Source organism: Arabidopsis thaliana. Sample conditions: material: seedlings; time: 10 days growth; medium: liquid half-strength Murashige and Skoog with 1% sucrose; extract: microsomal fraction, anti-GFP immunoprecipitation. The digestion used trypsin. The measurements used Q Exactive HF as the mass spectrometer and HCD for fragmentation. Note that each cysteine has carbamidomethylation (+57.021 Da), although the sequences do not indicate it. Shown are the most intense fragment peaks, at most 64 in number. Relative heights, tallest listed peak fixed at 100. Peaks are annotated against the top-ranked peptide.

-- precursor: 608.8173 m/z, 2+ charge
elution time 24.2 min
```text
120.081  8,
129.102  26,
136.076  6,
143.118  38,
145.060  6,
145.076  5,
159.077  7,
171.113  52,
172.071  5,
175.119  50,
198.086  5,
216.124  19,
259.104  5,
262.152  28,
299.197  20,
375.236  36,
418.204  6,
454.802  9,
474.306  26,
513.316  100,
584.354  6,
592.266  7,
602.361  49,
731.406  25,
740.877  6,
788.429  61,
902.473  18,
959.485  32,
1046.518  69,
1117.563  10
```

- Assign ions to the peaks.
  175.119 [y1], 262.152 [y2], 375.236 [y3], 474.306 [y4], 602.361 [y5], 731.406 [y6], 788.429 [y7], 902.473 [y8], 959.485 [y9], 1046.518 [y10], 1117.563 [y11], 171.113 [b2], 584.354 [y5-H2O], 143.118 [a2], 145.060 [int(SG)], 159.077 [int(AS)], 172.071 [int(GN)], 259.104 [int(SGN)]

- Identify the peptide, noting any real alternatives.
  1. VASGNGEQVLSR [0.99]

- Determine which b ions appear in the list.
  b2.

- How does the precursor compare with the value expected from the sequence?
  The deviation from the calculated m/z of 608.8177 is -0.6 ppm.